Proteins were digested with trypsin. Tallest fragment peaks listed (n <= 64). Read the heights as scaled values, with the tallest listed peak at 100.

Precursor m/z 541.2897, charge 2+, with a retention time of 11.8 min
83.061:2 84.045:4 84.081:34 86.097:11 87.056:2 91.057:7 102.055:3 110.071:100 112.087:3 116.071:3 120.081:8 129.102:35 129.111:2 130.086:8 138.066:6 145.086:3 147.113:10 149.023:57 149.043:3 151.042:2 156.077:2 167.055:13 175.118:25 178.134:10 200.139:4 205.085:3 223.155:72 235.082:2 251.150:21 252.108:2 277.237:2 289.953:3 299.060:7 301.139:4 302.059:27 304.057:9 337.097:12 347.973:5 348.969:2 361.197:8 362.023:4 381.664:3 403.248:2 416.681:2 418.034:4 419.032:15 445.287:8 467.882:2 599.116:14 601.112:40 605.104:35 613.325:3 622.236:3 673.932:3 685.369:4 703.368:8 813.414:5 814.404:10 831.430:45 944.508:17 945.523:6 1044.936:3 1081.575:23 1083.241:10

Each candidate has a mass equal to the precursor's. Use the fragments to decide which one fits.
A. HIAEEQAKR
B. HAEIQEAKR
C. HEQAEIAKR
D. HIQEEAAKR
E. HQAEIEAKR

Choose D, HIQEEAAKR.

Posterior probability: 0.99
Matched peaks: Imm-H (110.07), a2+ (223.16), y7+ (831.43), Imm-K-NH3 (84.08), y1+ (175.12), precursor+ (1081.58), b2+ (251.15), y8+ (944.51), Imm-L/I (86.10), y7-NH3+ (814.40), b3-H2O+ (361.20), y4+ (445.29), y6+ (703.37), y7-H2O+ (813.41), int. AK (200.14), Imm-E-H2O (84.05), Imm-R-NH3 (112.09), Imm-E (102.06)